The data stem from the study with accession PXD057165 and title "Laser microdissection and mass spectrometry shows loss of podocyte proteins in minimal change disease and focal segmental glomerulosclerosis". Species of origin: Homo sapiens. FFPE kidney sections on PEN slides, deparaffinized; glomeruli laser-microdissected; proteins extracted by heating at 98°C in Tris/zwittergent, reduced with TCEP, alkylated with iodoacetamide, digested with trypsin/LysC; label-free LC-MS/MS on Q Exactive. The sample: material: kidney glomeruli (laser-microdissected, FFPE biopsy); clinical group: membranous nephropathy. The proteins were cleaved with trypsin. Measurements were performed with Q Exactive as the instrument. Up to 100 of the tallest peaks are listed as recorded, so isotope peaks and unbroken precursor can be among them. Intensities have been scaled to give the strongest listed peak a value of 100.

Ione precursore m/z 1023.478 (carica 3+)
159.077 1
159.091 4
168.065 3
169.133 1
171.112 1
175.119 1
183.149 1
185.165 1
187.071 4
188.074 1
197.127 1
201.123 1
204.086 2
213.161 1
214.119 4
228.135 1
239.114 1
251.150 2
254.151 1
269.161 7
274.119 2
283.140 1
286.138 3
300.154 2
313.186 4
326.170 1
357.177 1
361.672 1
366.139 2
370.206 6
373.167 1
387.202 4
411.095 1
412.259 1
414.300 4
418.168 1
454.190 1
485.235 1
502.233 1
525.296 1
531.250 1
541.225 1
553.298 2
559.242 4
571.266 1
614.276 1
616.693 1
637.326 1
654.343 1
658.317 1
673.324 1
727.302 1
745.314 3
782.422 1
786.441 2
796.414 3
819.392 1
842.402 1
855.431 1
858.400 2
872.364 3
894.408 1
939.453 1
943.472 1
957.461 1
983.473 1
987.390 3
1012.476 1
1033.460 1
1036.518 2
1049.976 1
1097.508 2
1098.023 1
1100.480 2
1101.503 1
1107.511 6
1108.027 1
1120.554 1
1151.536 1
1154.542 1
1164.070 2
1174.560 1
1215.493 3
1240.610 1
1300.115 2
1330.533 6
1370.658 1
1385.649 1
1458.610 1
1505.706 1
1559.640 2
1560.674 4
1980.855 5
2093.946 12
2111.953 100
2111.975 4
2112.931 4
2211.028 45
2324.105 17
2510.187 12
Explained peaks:
269.161 → y2
370.206 → y3
485.235 → y4
614.276 → y5
872.364 → y7
987.390 → y8
1100.480 → y9
1215.493 → y10
1330.533 → y11
1458.610 → y12
1559.640 → y13
2111.953 → y18
2211.028 → y19
2324.105 → y20
2510.187 → y21
187.071 → b2
300.154 → b3
357.177 → b4
559.242 → b6
745.314 → b7
858.400 → b8
957.461 → b9
251.150 → y2-H2O
2093.946 → y18-H2O
1097.508 → y19-NH3^2
454.190 → b5-H2O
541.225 → b6-H2O
727.302 → b7-H2O
939.453 → b9-H2O
1036.518 → b10-H2O
1154.542 → b21-H2O^2
159.077 → a2
169.133 → int VP-CO
171.112 → int LG
185.165 → int IV-CO
197.127 → int VP
213.161 → int IV
228.135 → int NL
239.114 → int TH
274.119 → int SW
286.138 → int LGD
326.170 → int PLD
387.202 → int SWI
553.298 → int PLDNL
654.343 → int PLDNLT
159.091 → imm W
188.074 → b2 iso1
Hits:
1. GELGDSWIVPLDNLTKDDLDEEEDTHL (prob. 99%)
Chemical formula: C132H202N32O52
Theoretical neutral mass: 3067.4146 Da
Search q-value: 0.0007
From protein: Podocalyxin (PODXL, O00592)
Protein positions: 532-558
Organism: Homo sapiens
Neutral mass: 3067.412 Da
Stretches of unproven order: G1-E2, D5-S6, P10-L14, H26-L27